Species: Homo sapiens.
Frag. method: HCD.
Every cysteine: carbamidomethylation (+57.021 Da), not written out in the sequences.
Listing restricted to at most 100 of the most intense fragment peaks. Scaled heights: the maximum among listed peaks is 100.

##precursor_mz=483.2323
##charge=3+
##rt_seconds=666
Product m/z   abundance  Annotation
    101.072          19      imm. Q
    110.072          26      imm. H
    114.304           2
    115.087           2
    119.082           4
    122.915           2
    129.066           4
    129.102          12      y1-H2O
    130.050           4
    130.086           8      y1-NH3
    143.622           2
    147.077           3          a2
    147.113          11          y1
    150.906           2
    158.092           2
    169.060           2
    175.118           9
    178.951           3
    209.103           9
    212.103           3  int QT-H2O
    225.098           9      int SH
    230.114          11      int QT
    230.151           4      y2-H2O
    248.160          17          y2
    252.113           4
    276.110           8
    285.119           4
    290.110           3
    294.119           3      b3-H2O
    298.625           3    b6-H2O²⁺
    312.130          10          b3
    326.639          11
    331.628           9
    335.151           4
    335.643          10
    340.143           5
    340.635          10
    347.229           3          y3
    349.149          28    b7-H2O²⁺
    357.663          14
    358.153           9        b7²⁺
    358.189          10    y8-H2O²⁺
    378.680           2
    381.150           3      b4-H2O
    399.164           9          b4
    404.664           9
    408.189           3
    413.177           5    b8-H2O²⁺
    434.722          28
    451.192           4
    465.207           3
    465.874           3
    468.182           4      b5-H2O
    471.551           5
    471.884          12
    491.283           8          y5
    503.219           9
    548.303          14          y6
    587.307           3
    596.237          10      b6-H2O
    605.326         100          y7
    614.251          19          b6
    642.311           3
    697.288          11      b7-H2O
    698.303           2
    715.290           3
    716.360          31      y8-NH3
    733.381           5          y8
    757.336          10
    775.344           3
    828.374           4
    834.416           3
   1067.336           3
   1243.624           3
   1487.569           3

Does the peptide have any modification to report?
No, none.

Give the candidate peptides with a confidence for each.
SSHSSQTQGGGSVTK (0.99)